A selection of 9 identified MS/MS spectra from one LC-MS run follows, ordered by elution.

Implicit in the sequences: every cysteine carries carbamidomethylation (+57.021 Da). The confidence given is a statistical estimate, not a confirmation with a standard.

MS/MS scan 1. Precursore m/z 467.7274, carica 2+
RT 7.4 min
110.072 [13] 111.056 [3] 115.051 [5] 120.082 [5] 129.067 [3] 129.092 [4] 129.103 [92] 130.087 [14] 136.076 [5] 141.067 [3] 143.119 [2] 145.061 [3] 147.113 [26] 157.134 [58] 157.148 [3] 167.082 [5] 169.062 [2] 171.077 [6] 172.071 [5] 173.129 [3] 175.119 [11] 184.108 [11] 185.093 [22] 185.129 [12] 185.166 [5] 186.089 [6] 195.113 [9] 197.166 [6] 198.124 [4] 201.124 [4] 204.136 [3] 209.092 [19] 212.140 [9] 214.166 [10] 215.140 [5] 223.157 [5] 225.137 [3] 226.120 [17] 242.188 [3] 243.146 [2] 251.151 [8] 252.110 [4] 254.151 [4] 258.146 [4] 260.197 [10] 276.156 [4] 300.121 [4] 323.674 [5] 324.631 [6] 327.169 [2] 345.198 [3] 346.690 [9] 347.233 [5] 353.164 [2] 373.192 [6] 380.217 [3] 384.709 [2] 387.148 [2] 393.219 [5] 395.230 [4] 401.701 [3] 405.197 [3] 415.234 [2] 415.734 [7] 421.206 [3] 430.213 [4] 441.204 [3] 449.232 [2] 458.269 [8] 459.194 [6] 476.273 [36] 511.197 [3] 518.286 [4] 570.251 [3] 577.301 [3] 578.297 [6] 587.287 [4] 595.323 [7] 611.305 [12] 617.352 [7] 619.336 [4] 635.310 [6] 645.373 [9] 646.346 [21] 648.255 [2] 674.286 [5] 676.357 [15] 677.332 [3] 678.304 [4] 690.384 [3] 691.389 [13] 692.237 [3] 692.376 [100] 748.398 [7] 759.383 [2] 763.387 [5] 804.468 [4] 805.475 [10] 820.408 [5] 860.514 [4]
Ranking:
1. GGGSGTLEEK - 90%
Mass error: -0.1 ppm
Peak labels:
b(2)	115.051
y(1)-H2O	129.103
y(1)-NH3	130.087
y(1)	147.113
b(3)	172.071
y(2)-H2O	258.146
y(2)	276.156
y(7)-H2O++	373.192
y(8)-H2O++	401.701
y(3)	405.197
y(9)-H2O++	430.213
y(4)	518.286
y(5)	619.336
y(6)	676.357
y(7)	763.387
y(8)	820.408

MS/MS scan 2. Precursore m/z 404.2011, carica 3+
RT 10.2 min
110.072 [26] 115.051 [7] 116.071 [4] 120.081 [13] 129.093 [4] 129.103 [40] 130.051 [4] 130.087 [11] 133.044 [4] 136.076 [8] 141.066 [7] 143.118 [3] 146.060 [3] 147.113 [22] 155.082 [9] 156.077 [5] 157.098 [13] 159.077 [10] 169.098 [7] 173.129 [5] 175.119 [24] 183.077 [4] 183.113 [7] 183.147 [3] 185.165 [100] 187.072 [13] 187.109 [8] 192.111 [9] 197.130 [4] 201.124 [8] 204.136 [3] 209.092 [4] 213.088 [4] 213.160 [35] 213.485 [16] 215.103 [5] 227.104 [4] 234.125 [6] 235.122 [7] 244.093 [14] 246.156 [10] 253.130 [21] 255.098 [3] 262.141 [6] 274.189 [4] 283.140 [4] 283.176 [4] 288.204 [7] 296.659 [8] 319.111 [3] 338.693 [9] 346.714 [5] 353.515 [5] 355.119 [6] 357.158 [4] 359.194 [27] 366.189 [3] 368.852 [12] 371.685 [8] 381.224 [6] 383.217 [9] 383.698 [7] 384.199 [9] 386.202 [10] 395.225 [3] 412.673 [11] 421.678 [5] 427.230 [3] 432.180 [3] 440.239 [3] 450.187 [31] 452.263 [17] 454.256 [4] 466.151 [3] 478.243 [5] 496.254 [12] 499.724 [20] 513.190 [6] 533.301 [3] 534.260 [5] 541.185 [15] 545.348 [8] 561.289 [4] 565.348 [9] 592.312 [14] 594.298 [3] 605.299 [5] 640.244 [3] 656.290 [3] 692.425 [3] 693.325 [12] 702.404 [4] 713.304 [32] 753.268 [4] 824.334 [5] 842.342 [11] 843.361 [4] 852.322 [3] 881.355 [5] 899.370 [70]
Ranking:
1. VLVGEGCHPDK - 99%
Mass error: +0.2 ppm
Peak labels:
immonium H	110.072
y(1)-H2O	129.103
y(1)-NH3	130.087
immonium C(cam)	133.044
y(1)	147.113
internal VG	157.098
internal GE-CO	159.077
a(2)	185.165
internal GE	187.072
internal PD	213.088
b(2)	213.160
internal GEG	244.093
y(2)	262.141
internal GCH	355.119
y(6)++	357.158
y(3)	359.194
y(7)-H2O++	412.673
y(7)++	421.678
y(8)++	450.187
y(4)-H2O	478.243
y(4)	496.254
y(9)++	499.724
y(5)	656.290
y(6)	713.304
y(7)-H2O	824.334
y(7)	842.342
y(8)-H2O	881.355
y(8)	899.370

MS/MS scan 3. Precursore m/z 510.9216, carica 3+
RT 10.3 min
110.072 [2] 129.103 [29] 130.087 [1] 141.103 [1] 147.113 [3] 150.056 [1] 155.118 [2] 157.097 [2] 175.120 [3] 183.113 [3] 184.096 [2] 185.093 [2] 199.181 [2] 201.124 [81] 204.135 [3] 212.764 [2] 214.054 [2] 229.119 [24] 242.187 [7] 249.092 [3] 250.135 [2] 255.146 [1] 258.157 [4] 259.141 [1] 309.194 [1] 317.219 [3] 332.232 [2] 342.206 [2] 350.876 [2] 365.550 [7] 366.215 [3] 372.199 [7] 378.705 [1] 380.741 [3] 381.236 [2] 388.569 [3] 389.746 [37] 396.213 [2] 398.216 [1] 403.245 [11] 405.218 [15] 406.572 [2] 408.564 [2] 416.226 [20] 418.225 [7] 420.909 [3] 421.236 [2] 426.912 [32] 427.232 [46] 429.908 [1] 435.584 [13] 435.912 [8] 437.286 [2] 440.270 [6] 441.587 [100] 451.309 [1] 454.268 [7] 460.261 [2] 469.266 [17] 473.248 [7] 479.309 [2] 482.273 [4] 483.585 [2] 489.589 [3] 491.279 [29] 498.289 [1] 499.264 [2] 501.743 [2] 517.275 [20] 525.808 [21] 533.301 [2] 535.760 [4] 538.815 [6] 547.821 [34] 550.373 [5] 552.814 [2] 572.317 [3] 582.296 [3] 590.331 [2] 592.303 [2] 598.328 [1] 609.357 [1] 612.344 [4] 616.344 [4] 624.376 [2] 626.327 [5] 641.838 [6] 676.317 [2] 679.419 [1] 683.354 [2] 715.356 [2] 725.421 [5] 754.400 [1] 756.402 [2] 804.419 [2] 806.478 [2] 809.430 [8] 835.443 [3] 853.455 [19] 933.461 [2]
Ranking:
1. TM(ox)VIHEKEDDLGK - 90%
Mass error: +2.2 ppm
Peak labels:
immonium H	110.072
y(1)-H2O	129.103
y(1)-NH3	130.087
y(1)	147.113
b(2)-CH4SO	185.093
y(2)	204.135
b(2)	249.092
y(3)	317.219
parent-CH4SO+++	489.589
y(9)++	535.760
y(10)++	592.303
y(11)++	641.838
y(6)	676.317
y(12)-CH4SO++	683.354
y(12)++	715.356
y(7)	804.419
y(8)	933.461

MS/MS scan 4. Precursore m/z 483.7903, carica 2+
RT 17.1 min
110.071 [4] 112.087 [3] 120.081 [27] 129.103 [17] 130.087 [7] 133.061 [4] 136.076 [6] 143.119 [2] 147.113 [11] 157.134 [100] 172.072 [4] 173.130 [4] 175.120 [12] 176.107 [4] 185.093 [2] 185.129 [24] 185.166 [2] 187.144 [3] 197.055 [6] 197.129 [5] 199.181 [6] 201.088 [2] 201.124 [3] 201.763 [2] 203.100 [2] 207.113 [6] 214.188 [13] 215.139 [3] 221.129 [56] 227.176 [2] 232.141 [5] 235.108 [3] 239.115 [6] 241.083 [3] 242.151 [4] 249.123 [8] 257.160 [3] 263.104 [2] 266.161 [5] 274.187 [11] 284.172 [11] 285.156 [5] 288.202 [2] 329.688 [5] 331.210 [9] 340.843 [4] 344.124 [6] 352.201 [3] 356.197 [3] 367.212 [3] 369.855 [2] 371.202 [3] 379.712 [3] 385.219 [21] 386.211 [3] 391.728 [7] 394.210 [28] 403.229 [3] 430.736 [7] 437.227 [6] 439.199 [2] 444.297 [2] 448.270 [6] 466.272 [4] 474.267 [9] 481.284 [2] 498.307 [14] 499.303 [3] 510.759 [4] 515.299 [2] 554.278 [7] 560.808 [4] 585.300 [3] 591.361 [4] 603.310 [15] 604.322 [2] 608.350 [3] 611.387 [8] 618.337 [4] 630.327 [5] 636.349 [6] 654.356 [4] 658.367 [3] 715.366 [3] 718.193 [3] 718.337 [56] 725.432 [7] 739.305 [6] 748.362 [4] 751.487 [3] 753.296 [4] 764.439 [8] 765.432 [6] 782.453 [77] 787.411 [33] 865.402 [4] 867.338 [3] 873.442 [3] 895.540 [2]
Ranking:
1. AIGNLITHK - 99%
Mass error: +0.2 ppm
Peak labels:
immonium H	110.071
y(1)-H2O	129.103
y(1)-NH3	130.087
y(1)	147.113
a(2)	157.134
b(2)	185.129
b(3)	242.151
y(2)-H2O	266.161
y(2)	284.172
internal IGN	285.156
internal ITH	352.201
b(4)	356.197
y(3)-H2O	367.212
y(3)	385.219
y(7)++	391.728
y(8)++	448.270
y(4)-NH3	481.284
y(4)	498.307
y(5)	611.387
y(6)	725.432
y(7)-H2O	764.439
y(7)-NH3	765.432
y(7)	782.453
y(8)	895.540

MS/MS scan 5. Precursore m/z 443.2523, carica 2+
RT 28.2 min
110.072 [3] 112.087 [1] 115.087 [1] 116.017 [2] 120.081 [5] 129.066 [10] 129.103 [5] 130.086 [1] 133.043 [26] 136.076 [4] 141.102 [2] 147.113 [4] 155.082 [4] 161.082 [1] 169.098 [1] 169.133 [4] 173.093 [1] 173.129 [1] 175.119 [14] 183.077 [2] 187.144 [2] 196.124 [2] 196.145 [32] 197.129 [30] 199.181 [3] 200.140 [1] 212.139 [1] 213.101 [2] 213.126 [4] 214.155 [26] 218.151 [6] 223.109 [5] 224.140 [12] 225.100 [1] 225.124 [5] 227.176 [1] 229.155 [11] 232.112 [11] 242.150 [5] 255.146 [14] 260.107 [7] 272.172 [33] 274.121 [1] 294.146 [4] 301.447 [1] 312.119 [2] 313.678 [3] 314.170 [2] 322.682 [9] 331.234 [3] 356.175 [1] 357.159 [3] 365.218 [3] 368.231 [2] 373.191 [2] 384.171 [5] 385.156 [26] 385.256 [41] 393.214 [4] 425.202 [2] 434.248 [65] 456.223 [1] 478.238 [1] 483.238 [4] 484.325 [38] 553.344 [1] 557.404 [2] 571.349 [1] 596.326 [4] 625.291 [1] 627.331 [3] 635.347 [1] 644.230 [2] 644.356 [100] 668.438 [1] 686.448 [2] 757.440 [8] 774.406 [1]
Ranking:
1. QICVLPR - 99%
Mass error: -0.2 ppm
Peak labels:
immonium R-NH3	112.087
immonium C(cam)	133.043
y(1)	175.119
a(2)	214.155
b(2)-H2O	224.140
b(2)-NH3	225.124
internal CV-CO	232.112
b(2)	242.150
y(2)-NH3	255.146
internal CV	260.107
y(2)	272.172
internal IC	274.121
y(5)-NH3++	314.170
y(5)++	322.682
y(3)-NH3	368.231
internal ICV	373.191
b(3)-H2O	384.171
b(3)-NH3	385.156
y(3)	385.256
parent-H2O++	434.248
b(4)-H2O	483.238
y(4)	484.325
b(5)-H2O	596.326
y(5)-NH3	627.331
y(5)	644.356
y(6)	757.440

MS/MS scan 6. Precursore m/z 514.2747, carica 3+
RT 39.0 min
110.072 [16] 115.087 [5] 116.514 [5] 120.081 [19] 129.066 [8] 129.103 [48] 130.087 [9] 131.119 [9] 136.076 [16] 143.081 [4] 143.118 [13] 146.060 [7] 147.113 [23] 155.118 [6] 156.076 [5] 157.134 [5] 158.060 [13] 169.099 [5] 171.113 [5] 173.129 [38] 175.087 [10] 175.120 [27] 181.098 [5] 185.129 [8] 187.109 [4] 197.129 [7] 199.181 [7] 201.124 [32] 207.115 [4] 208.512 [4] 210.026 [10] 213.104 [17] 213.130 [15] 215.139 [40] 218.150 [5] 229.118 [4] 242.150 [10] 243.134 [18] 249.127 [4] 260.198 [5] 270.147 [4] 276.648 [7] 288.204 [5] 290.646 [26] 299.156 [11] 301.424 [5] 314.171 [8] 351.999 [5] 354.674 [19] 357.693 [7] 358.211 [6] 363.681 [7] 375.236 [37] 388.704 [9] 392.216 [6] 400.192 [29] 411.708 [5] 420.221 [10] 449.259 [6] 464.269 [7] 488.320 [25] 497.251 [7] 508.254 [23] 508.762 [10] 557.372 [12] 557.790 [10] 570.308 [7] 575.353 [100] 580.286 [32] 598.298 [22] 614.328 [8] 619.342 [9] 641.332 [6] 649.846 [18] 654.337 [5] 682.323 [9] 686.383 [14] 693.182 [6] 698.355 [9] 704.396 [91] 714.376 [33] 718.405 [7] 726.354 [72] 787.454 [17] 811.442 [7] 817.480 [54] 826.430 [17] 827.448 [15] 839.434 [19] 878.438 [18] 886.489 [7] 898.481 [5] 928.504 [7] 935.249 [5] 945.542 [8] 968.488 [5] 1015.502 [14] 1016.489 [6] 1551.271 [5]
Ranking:
1. LEALVHCVNISSAK - 99%
Mass error: -3.7 ppm
Peak labels:
immonium H	110.072
y(1)-H2O	129.103
y(1)-NH3	130.087
y(1)	147.113
y(2)-NH3	201.124
a(2)	215.139
y(2)	218.150
b(2)	243.134
b(3)	314.171
y(4)	392.216
y(9)++	508.254
y(10)++	557.790
y(11)++	614.328
y(6)	619.342
y(12)-NH3++	641.332
y(12)++	649.846
y(13)++	714.376
y(7)	718.405
y(8)	878.438
y(9)	1015.502

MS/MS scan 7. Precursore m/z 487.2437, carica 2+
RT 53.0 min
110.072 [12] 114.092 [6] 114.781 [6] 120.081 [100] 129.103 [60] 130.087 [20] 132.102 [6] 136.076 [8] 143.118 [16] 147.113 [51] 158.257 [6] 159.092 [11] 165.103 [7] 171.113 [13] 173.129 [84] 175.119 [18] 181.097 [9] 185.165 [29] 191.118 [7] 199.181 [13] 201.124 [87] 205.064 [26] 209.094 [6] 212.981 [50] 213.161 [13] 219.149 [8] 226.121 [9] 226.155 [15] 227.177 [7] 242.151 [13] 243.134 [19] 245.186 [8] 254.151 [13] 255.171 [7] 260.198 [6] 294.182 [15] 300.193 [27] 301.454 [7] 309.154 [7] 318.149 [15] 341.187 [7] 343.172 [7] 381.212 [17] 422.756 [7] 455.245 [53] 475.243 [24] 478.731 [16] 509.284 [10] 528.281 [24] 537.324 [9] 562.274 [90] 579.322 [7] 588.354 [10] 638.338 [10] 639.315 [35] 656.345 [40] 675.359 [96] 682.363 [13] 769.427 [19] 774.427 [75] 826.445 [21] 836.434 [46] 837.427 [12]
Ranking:
1. M(ox)GLQFSFK - 99%
Mass error: -1.1 ppm
Peak labels:
immonium F	120.081
y(1)-H2O	129.103
y(1)-NH3	130.087
y(1)	147.113
b(2)	205.064
b(3)-CH4SO	254.151
y(2)	294.182
b(3)	318.149
y(3)	381.212
parent-CH4SO++	455.245
parent-NH3++	478.731
y(4)	528.281
y(5)-H2O	638.338
y(5)-NH3	639.315
y(5)	656.345
y(6)	769.427
y(7)	826.445

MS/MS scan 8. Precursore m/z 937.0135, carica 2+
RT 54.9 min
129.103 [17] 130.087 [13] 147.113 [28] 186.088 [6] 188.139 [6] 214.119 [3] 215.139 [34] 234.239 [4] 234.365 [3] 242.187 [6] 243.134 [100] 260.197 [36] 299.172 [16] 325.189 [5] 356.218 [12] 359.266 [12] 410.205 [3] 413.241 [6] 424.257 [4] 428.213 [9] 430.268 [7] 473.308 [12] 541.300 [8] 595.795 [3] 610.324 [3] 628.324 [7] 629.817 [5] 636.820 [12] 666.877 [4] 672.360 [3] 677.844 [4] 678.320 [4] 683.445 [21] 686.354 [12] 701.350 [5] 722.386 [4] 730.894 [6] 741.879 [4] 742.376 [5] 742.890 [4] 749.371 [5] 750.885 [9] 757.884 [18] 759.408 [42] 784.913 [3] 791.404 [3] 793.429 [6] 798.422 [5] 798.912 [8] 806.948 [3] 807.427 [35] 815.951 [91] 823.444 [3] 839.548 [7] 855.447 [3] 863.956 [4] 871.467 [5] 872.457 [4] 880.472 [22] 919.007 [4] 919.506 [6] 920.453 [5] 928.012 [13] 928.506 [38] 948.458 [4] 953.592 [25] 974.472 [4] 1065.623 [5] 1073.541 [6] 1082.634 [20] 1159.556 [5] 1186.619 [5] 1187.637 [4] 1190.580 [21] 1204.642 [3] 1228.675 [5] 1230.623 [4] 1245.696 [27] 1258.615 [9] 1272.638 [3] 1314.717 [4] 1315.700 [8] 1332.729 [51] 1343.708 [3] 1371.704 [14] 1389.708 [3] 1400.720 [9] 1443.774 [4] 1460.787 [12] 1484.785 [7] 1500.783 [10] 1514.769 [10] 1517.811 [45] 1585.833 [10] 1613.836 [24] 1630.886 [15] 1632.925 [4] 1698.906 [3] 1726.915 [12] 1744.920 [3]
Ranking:
1. IEIGQSYENRPLNVLK - 99%
Mass error: +1.0 ppm
Peak labels:
y(1)-H2O	129.103
y(1)-NH3	130.087
y(1)	147.113
internal GQ	186.088
internal NV	214.119
a(2)	215.139
y(2)-H2O	242.187
b(2)	243.134
y(2)	260.197
internal IGQ	299.172
internal PLN	325.189
b(3)	356.218
y(3)	359.266
b(4)	413.241
internal PLNV	424.257
internal EIGQ	428.213
y(4)	473.308
b(5)	541.300
b(10)++	595.795
b(6)-H2O	610.324
y(6)	683.445
y(12)-NH3++	722.386
y(12)++	730.894
b(13)-NH3++	749.371
b(13)++	757.884
y(13)++	759.408
b(14)-NH3++	798.912
y(14)-H2O++	806.948
b(14)++	807.427
y(14)++	815.951
y(7)	839.548
b(15)-NH3++	855.447
b(15)++	863.956
y(15)-H2O++	871.467
y(15)++	880.472
parent-H2O++	928.012
parent-NH3++	928.506
y(8)	953.592
y(9)	1082.634
b(10)	1190.580
y(10)-NH3	1228.675
y(10)	1245.696
y(11)-H2O	1314.717
y(11)-NH3	1315.700
y(11)	1332.729
b(12)	1400.720
y(12)-NH3	1443.774
y(12)	1460.787
y(13)-NH3	1500.783
b(13)	1514.769
y(13)	1517.811
a(14)	1585.833
b(14)	1613.836
y(14)	1630.886
b(15)	1726.915

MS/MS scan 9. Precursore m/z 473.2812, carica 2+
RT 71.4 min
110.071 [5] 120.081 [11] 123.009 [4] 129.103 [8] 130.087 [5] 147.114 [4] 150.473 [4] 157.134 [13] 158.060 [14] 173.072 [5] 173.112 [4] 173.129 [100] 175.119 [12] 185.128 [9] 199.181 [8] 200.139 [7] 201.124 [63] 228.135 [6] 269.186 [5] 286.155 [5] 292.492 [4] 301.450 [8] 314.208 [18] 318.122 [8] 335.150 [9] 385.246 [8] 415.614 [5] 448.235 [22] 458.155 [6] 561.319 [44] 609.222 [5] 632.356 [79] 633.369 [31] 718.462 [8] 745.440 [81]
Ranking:
1. SLLALLCR - 99%
Mass error: +0.1 ppm
Peak labels:
internal LA-CO	157.134
a(2)	173.129
y(1)	175.119
internal LA	185.128
b(2)	201.124
b(3)	314.208
y(2)-NH3	318.122
y(2)	335.150
b(4)	385.246
y(3)	448.235
y(4)	561.319
y(5)	632.356
y(6)	745.440

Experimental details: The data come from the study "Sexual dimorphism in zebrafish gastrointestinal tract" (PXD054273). The sample was obtained from Danio rerio. Sample details: material: gastrointestinal tract. Digested with trypsin. Recorded with HCD fragmentation (instrument: Q Exactive HF).